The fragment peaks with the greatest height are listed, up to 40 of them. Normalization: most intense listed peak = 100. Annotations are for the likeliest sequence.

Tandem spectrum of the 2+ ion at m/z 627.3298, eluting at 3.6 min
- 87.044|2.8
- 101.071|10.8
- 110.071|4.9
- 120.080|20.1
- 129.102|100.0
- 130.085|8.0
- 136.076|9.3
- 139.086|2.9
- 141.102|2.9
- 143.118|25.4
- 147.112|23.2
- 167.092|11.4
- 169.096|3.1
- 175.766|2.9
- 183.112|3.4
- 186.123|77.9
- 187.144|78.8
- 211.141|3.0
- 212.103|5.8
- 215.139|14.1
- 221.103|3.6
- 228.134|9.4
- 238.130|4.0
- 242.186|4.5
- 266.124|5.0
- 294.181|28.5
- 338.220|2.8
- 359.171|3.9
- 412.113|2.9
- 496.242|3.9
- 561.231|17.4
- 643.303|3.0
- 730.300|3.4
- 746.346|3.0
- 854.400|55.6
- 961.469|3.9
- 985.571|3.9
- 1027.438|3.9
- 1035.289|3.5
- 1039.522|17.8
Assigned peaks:
147.112	y1 +K
294.181	y2 +F
496.242	y4 +SD
643.303	y5 +F
854.400	y7 +PN
1039.522	y9 +GK
215.139	b2 +TL
129.102	y1-H2O
130.085	y1-NH3
187.144	a2
186.123	internal GK
212.103	internal PN
359.171	internal PNF
561.231	internal PNFSD
120.080	imm(F)
Proposed sequence: TLGKPNFSDFK
How sure: 99%
Next best: nothing close
Modifications: none
Monoisotopic mass: 1252.6452 Da
Mass error: -0.1 ppm
Share of listed intensity explained: 77%
Backbone bonds with an ion: 6 of 10
Stretches of unproven order: T1-L2, G3-K4, P5-N6, S8-D9

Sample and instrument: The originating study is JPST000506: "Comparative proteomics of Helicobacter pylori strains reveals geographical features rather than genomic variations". Proteins were digested with trypsin.